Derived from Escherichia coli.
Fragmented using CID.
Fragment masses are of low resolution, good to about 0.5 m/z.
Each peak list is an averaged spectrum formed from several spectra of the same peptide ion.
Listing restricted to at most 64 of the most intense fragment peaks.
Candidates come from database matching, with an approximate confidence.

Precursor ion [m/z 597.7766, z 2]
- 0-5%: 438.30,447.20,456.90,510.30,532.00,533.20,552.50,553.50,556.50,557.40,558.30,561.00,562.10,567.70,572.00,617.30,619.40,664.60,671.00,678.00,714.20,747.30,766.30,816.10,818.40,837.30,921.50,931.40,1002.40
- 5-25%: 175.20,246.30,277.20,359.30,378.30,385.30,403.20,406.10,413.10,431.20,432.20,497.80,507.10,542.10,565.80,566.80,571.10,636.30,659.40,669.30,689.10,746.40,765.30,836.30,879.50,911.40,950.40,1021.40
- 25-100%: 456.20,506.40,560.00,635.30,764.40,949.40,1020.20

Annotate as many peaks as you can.
175.20 y1+; 246.30 y2+; 359.30 y3+; 506.40 y4+; 635.30 y5+; 764.40 y6+; 911.40 y7+; 456.20 y7++; 507.10 y8++; 431.20 b4+; 560.00 b5+; 689.10 b6+; 836.30 b7+; 949.40 b8+; 1020.20 b9+; 617.30 y5-H2O+; 746.40 y6-H2O+; 413.10 b4-H2O+; 818.40 b7-H2O+; 931.40 b8-H2O+; 1002.40 b9-H2O+; 403.20 a4+; 432.20 b4+ isotope; 561.00 b5+ isotope; 636.30 y5+ isotope; 765.30 y6+ isotope; 837.30 b7+ isotope; 950.40 b8+ isotope

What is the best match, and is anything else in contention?
Q[-17.0265]ATFEEM[+15.9949]IAR 99%

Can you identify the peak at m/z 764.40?
m/z 764.40 = y6+; the last 6 residues (EEMIAR), charge 1+.

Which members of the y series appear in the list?
y1, y2, y3, y4, y5, y6, y7 and y8.